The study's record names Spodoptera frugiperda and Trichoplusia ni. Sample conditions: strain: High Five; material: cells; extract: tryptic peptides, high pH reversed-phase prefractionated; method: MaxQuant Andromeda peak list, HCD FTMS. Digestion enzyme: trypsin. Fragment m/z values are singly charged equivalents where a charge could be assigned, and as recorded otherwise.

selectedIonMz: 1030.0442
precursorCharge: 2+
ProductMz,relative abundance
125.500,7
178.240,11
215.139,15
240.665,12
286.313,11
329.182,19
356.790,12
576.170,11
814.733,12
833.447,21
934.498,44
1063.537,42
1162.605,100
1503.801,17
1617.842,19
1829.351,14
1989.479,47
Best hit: TLNINNNIVETTGTVNSVR [90%]
Mods: none
Monoisotopic mass: 2058.0705 Da
Mass error: +1.6 ppm
Intensity explained: 58%
Bond coverage: 6 of 18
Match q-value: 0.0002
Protein match: Uncharacterized protein LOC113495895 (LOC113495895, A0A7E5VRC4)
Residues: 1556-1574
Order not fixed by the main ion series: T1-L2, I4-I8, T12-R19
Peaks accounted for:
215.14  b2
329.18  b3
833.45  y8
934.50  y9
1063.54  y10
1162.61  y11